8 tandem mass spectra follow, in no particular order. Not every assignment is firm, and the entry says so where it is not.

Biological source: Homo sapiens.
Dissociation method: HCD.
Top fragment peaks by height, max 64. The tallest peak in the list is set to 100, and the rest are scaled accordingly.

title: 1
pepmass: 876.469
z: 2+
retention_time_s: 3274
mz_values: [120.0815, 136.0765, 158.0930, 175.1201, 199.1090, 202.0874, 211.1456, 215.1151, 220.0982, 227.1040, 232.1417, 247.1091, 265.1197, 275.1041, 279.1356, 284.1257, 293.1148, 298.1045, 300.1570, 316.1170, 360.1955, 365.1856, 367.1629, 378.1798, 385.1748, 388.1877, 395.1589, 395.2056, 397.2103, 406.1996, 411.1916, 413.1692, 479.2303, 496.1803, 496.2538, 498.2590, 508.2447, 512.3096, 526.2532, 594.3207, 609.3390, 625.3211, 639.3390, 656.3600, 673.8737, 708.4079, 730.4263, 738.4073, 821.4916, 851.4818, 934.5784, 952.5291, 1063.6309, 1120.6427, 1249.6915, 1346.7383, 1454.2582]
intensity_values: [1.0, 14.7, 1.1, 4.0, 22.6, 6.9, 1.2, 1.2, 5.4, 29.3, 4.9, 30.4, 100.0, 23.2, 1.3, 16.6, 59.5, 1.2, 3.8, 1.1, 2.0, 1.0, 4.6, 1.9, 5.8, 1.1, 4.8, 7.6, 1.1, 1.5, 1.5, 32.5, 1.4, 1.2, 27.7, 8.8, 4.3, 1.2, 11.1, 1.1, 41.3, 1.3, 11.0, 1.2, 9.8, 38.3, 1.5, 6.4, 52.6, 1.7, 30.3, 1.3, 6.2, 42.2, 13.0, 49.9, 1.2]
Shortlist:
- EYIPEGEILVITYGR (99%)
Intensity explained: 87%
Fragment matches:
mz,ion
175.1201,y1
232.1417,y2
395.2056,y3
496.2538,y4
609.3390,y5
708.4079,y6
821.4916,y7
934.5784,y8
1120.6427,y10
1249.6915,y11
1346.7383,y12
673.8737,y12^2
293.1148,b2
406.1996,b3
158.0930,y1-NH3
215.1151,y2-NH3
378.1798,y3-NH3
479.2303,y4-NH3
275.1041,b2-H2O
388.1877,b3-H2O
265.1197,a2
199.1090,PE-CO internal
211.1456,IP internal
227.1040,PE internal
284.1257,PEG internal
298.1045,EGE-H2O internal
300.1570,GEI internal
316.1170,EGE internal
397.2103,IPEG internal
413.1692,PEGE internal
526.2532,PEGEI internal
639.3390,PEGEIL internal
136.0765,imm. Y

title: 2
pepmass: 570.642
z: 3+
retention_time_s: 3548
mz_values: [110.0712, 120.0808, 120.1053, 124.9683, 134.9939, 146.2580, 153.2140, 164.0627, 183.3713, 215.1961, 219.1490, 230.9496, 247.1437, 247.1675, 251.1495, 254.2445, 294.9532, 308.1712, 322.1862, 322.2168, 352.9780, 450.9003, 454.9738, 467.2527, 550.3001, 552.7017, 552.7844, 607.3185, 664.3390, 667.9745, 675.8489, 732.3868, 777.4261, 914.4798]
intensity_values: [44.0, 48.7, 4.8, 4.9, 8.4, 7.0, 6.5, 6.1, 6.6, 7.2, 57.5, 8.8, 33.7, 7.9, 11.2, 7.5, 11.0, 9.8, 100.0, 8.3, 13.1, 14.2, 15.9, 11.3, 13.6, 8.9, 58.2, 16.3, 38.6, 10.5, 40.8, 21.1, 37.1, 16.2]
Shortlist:
- FVLHGLEHLNLDFR (99%)
Intensity explained: 72%
Fragment matches:
mz,ion
322.1862,y2
550.3001,y4
664.3390,y5
777.4261,y6
914.4798,y7
607.3185,y10^2
675.8489,y11^2
450.9003,y11^3
732.3868,y12^2
247.1437,b2
467.2527,b8^2
219.1490,a2
251.1495,LH internal
308.1712,LHG internal
110.0712,imm. H
120.0808,imm. F

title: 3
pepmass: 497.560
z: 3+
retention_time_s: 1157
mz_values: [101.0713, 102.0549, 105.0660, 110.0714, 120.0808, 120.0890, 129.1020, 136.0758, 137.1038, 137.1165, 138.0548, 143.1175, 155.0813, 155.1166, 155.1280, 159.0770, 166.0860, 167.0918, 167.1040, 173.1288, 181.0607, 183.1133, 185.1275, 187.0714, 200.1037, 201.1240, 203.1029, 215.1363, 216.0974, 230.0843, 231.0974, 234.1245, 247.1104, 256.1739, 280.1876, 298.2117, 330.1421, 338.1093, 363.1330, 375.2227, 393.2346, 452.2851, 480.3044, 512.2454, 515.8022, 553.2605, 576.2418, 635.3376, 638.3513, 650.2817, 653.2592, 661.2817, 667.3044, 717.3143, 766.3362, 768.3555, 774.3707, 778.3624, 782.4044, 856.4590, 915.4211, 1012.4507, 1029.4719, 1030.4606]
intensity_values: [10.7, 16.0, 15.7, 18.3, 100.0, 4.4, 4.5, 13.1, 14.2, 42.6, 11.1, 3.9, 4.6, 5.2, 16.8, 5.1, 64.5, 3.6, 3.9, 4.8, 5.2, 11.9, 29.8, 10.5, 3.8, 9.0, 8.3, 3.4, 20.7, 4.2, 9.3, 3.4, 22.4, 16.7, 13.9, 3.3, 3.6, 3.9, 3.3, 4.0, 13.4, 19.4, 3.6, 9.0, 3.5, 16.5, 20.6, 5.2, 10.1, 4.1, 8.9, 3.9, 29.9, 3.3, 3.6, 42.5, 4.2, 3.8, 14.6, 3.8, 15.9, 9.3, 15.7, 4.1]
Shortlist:
- WQM[Oxidation]NFTVRYET (60%)
Fragment matches:
mz,ion
102.0549,y1-H2O
231.0974,y2-H2O
101.0713,imm. Q
120.0808,imm. F
136.0758,imm. Y

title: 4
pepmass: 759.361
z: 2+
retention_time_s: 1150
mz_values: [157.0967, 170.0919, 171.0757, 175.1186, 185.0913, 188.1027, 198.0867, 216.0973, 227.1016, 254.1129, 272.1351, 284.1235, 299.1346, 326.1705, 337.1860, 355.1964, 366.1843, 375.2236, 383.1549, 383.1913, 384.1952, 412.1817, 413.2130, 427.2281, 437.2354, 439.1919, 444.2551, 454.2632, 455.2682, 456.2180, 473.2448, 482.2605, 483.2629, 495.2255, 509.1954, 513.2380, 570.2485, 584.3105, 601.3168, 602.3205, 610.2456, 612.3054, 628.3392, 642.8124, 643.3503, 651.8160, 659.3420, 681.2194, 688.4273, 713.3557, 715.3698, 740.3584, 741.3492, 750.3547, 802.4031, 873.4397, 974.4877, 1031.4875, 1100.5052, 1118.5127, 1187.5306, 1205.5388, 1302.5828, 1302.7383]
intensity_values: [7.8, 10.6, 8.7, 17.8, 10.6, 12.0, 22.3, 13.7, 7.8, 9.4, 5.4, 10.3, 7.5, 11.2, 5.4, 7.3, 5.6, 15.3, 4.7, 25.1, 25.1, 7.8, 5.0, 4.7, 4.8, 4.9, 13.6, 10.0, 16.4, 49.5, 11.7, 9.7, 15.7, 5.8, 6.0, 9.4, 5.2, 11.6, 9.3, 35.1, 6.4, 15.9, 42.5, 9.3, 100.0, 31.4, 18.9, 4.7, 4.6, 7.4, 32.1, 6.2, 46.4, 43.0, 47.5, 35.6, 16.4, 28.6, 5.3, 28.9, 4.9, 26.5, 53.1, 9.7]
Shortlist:
- QSPSSGTASSPSPATR (99%)
Intensity explained: 31%
Fragment matches:
mz,ion
175.1186,y1
444.2551,y4
628.3392,y6
715.3698,y7
802.4031,y8
873.4397,y9
974.4877,y10
651.8160,y14^2
216.0973,b2
427.2281,y4-NH3
642.8124,y14-H2O^2
198.0867,b2-H2O
383.1549,b4-NH3
188.1027,a2
750.3547,prec-H2O^2

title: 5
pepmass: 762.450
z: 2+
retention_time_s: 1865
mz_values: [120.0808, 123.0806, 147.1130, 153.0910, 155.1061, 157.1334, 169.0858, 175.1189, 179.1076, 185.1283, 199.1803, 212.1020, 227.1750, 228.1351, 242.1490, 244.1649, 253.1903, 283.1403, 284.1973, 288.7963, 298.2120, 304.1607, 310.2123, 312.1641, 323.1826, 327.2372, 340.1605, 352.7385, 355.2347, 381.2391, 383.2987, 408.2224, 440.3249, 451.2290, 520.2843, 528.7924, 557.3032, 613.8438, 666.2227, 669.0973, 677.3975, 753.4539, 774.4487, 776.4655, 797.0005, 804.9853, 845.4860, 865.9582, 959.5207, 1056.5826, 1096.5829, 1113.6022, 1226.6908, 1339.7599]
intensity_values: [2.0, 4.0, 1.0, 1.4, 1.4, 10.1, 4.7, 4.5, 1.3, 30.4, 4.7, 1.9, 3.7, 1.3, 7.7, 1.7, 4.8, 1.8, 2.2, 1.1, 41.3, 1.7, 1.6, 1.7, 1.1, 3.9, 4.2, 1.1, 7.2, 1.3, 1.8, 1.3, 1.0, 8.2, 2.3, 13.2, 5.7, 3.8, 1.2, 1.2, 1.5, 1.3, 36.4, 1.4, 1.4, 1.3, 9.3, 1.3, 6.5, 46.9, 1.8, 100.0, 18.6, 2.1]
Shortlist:
- ALLIGPNAPLIFER (99%)
Intensity explained: 86%
Fragment matches:
mz,ion
175.1189,y1
304.1607,y2
451.2290,y3
677.3975,y5
774.4487,y6
845.4860,y7
959.5207,y8
1056.5826,y9
528.7924,y9^2
1113.6022,y10
557.3032,y10^2
1226.6908,y11
613.8438,y11^2
1339.7599,y12
185.1283,b2
298.2120,b3
520.2843,y9-NH3^2
1096.5829,y10-NH3
157.1334,a2
199.1803,LL-CO internal
212.1020,PN internal
227.1750,LL internal
283.1403,PNA internal
284.1973,LIG internal
340.1605,GPNA internal
120.0808,imm. F

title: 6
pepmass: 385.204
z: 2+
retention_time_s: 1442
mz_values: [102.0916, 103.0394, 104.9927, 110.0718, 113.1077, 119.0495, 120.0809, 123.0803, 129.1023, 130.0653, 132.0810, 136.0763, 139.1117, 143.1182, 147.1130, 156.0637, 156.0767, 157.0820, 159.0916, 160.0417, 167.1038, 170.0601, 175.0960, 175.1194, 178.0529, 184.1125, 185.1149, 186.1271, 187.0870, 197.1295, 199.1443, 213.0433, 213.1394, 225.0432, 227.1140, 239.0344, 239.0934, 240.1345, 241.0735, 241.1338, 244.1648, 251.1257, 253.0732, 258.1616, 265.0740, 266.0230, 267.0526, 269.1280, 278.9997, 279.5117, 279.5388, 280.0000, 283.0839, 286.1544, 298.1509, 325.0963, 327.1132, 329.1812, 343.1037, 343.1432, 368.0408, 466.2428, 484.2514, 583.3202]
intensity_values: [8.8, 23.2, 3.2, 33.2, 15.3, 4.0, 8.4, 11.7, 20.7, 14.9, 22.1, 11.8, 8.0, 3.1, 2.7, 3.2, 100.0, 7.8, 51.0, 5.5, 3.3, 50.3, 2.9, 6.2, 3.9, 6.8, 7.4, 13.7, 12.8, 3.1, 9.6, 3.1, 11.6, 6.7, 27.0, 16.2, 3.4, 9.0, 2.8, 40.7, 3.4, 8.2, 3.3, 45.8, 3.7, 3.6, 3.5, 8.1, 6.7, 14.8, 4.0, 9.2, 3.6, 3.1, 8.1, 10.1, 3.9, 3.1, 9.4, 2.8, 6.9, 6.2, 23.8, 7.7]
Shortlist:
- WVVSAAH (98%)
Intensity explained: 40%
Fragment matches:
mz,ion
156.0767,y1
227.1140,y2
298.1509,y3
484.2514,y5
583.3202,y6
286.1544,b2
466.2428,y5-H2O
258.1616,a2
329.1812,VSAA internal
110.0718,imm. H
159.0916,imm. W
157.0820,y1+i

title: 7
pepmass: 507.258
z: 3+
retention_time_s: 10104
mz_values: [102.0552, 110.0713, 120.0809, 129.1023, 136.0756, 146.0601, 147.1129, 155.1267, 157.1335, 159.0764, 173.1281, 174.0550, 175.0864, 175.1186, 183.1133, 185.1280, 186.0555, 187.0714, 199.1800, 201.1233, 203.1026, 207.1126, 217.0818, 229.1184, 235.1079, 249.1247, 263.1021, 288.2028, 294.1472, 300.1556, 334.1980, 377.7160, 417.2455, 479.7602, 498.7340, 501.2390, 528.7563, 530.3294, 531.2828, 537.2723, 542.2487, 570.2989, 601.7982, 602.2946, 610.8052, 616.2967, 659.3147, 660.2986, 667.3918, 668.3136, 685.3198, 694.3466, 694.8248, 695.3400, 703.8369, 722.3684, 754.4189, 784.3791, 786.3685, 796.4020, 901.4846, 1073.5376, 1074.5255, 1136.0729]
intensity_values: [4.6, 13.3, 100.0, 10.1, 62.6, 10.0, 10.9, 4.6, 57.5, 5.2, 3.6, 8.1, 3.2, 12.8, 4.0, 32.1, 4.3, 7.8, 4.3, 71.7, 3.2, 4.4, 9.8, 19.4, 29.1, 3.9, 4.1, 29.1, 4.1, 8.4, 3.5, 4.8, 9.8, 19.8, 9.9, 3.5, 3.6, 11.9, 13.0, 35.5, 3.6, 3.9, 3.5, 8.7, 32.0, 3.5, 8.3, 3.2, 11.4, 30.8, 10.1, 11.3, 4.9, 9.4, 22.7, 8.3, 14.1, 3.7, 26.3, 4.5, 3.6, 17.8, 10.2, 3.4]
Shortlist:
- LADFN[Deamidated]GFSHLELR (99%)
Intensity explained: 60%
Fragment matches:
mz,ion
175.1186,y1
288.2028,y2
417.2455,y3
530.3294,y4
667.3918,y5
334.1980,y5^2
754.4189,y6
377.7160,y6^2
901.4846,y7
479.7602,y8^2
1073.5376,y9
537.2723,y9^2
610.8052,y10^2
668.3136,y11^2
703.8369,y12^2
185.1280,b2
300.1556,b3
528.7563,y9-NH3^2
601.7982,y10-H2O^2
602.2946,y10-NH3^2
659.3147,y11-H2O^2
694.8248,y12-H2O^2
157.1335,a2
159.0764,AD-CO internal
187.0714,AD internal
207.1126,FS-CO internal
235.1079,FS internal
263.1021,DF internal
102.0552,imm. E
110.0713,imm. H
120.0809,imm. F

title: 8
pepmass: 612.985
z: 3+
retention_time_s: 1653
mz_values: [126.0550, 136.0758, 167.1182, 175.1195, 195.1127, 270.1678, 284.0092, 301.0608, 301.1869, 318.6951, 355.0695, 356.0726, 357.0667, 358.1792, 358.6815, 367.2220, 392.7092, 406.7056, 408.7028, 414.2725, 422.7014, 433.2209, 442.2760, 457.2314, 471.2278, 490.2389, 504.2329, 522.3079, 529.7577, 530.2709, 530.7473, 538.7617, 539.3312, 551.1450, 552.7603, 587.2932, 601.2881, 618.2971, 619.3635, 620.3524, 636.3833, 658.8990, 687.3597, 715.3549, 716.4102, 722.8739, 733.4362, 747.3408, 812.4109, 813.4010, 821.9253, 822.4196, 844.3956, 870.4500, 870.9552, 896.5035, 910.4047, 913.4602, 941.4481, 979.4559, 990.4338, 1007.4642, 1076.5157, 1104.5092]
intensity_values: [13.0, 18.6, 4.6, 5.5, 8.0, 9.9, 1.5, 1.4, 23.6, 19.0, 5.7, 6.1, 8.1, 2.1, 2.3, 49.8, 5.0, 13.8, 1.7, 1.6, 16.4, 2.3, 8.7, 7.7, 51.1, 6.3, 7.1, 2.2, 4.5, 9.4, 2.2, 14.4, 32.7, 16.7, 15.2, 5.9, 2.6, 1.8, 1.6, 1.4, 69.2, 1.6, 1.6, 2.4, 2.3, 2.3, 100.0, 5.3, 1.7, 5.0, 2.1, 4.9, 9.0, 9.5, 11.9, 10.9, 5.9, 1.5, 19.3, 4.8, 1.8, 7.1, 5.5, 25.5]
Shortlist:
- PPPTHGPQEYPPPPAVR (99%)
Intensity explained: 74%
Fragment matches:
mz,ion
175.1195,y1
442.2760,y4
539.3312,y5
270.1678,y5^2
636.3833,y6
318.6951,y6^2
733.4362,y7
367.2220,y7^2
896.5035,y8
722.8739,y13^2
821.9253,y15^2
870.4500,y16^2
195.1127,b2
530.2709,b5
587.2932,b6
812.4109,b8
406.7056,b8^2
941.4481,b9
471.2278,b9^2
1104.5092,b10
552.7603,b10^2
601.2881,b11^2
522.3079,y5-NH3
619.3635,y6-NH3
716.4102,y7-NH3
813.4010,y15-NH3^2
167.1182,a2
1076.5157,a10
358.1792,YPP internal
433.2209,PPTH internal
490.2389,PPTHG internal
618.2971,PTHGPQ internal
136.0758,imm. Y
870.9552,y16^2+i